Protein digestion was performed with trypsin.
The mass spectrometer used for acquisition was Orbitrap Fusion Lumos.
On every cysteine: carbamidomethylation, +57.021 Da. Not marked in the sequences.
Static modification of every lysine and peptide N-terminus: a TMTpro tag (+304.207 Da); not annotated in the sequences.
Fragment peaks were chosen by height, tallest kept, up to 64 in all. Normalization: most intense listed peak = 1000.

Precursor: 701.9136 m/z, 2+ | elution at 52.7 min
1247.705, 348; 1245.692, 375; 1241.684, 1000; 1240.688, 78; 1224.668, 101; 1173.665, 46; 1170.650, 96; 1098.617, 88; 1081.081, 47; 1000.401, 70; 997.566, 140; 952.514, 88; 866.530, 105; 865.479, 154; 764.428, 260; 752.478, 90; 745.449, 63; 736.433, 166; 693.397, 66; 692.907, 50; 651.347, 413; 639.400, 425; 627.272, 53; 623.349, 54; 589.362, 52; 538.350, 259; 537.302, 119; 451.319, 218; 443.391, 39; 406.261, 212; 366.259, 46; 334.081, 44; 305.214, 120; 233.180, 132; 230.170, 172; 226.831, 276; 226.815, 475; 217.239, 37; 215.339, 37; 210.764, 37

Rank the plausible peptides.
TMNITSK (confidence 99%)

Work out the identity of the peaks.
  305.214 intact tag
  406.261 b1
  451.319 y1
  537.302 b2
  538.350 y2
  623.349 a3
  639.400 y3
  651.347 b3
  692.907 parent-H2O++
  693.397 parent-NH3++
  736.433 a4
  752.478 y4
  764.428 b4
  865.479 b5
  866.530 y5
  952.514 b6
  997.566 y6

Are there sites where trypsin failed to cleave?
No, none.

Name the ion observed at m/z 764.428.
The peak at m/z 764.428 comes from b4, that is, the first 4 residues (TMNI), charge 1+.

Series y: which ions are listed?
y1, y2, y3, y4, y5 and y6.